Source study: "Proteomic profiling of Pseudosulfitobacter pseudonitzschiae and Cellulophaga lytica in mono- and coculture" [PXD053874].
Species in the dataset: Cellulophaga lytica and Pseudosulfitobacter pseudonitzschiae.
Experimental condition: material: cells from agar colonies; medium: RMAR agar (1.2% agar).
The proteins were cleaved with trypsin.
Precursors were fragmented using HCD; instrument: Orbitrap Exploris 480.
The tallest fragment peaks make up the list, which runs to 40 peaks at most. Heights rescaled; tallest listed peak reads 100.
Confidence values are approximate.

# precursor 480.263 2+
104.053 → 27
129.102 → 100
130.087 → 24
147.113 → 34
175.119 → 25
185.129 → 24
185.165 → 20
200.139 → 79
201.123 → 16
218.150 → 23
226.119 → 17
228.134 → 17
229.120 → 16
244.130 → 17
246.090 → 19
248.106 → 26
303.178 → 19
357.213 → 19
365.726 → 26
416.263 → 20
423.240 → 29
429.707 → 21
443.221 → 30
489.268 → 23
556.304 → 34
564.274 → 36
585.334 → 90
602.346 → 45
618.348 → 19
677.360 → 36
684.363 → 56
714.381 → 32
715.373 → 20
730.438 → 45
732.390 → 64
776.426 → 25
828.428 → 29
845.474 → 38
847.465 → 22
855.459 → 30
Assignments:
129.102: y1-H2O
130.087: y1-NH3
147.113: y1
200.139: a2
201.123: y2-NH3
218.150: y2
228.134: b2
423.240: y8++
443.221: b4
618.348: y6
714.381: y7-H2O
732.390: y7
845.474: y8
Top hit: NLNTDIAAK
Confidence: 99%
Modified residues: none
Molecular formula: C40H70N12O15
Theoretical neutral mass: 958.5084 Da
Backbone bonds with an ion: 6 of 8
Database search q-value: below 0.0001
Species: Cellulophaga lytica